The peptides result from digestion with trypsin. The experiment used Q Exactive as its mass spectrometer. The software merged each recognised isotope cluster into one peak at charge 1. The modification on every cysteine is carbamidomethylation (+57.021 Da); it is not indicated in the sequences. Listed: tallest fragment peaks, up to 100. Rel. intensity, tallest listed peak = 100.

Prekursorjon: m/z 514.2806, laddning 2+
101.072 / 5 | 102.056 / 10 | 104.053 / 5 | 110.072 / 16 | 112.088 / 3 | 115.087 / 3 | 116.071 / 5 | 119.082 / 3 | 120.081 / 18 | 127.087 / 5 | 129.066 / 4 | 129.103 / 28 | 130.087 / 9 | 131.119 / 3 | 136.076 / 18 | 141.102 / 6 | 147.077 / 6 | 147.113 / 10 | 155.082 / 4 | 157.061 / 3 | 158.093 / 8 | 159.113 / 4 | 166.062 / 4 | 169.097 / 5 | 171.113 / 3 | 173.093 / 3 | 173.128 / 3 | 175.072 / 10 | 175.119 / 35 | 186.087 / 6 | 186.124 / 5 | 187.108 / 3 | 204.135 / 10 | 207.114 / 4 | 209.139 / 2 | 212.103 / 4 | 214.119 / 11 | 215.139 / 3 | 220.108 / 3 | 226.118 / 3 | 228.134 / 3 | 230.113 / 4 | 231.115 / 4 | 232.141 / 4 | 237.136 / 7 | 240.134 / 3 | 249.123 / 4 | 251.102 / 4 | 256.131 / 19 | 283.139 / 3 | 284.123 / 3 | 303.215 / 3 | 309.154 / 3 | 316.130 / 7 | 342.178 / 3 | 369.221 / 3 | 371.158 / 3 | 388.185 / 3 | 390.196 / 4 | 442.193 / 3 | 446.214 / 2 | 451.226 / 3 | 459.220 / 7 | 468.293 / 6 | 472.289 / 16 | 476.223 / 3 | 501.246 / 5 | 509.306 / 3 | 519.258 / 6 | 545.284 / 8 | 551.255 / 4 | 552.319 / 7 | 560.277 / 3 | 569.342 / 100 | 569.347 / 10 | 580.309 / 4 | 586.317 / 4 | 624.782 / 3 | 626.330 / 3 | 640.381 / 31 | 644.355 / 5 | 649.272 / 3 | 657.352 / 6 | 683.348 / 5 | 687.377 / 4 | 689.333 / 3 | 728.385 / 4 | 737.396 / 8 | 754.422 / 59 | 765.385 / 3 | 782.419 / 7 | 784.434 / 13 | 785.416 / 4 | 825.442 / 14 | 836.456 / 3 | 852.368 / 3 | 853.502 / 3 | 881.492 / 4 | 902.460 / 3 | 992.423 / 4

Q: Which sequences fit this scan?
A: SSVNAPPSLR
Chance of being right: 0.99

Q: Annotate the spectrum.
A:
m/z 175.119: y1
m/z 472.289: y4
m/z 569.342: y5
m/z 640.381: y6
m/z 754.422: y7
m/z 175.072: b2
m/z 388.185: b4
m/z 459.220: b5
m/z 158.093: y1-NH3
m/z 552.319: y5-NH3
m/z 737.396: y7-NH3
m/z 157.061: b2-H2O
m/z 256.131: b3-H2O
m/z 371.158: b4-NH3
m/z 442.193: b5-NH3
m/z 147.077: a2
m/z 141.102: internal AP-CO
m/z 159.113: internal SV-CO
m/z 169.097: internal AP
m/z 186.087: internal NA
m/z 186.124: internal VN-CO
m/z 187.108: internal SV
m/z 214.119: internal VN
m/z 283.139: internal NAP
m/z 112.088: imm(R-NH3)

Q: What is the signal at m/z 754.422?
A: The ion observed at m/z 754.422 is y7. It represents the last 7 residues (NAPPSLR), charge 1+.

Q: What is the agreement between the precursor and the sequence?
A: Expected m/z 514.2802; deviation +0.8 ppm.

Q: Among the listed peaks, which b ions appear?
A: b2, b4 and b5.